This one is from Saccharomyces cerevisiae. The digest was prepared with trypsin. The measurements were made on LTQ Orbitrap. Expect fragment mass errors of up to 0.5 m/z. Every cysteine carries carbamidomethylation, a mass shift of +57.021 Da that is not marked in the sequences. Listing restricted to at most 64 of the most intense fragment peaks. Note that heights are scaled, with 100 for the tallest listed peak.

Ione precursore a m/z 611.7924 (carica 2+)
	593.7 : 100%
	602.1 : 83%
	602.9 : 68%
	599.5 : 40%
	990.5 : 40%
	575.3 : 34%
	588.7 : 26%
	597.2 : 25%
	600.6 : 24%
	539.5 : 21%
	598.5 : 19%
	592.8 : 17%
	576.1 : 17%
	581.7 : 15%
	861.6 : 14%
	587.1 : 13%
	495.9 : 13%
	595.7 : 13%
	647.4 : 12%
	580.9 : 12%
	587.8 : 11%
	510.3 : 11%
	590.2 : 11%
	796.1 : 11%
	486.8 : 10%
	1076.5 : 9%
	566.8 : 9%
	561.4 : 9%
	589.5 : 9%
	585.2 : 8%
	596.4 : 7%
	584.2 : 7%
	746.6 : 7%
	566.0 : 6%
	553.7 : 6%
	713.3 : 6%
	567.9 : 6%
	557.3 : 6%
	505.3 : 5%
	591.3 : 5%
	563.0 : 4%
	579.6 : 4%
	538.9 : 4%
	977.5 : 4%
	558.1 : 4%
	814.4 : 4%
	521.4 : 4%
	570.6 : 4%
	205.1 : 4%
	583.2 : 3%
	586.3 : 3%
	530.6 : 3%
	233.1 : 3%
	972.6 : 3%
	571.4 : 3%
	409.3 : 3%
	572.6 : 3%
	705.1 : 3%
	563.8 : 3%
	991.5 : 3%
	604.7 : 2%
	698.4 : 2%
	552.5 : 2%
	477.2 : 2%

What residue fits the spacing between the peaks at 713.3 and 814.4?
The spacing of 101.1 matches threonine (T), whose residue mass is 101.0.

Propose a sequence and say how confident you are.
TMEDVHTYVK
Estimated probability: 99%
Lower-ranked matches: none

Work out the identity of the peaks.
409.3	y3
510.3	y4
647.4	y5
746.6	y6
861.6	y7
990.5	y8
495.9	y8^2+
561.4	y9^2+
233.1	b2
477.2	b4
713.3	b6
814.4	b7
977.5	b8
1076.5	b9
972.6	y8-18
486.8	y8-18^2+
205.1	a2
991.5	y8 iso1

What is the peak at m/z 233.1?
What appears at m/z 233.1 is b2, namely the first 2 residues (TM), charge 1+.

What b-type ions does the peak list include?
b2, b4, b6, b7, b8 and b9.

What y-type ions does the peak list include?
y3, y4, y5, y6, y7, y8 and y9.

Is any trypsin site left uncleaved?
The peptide contains none.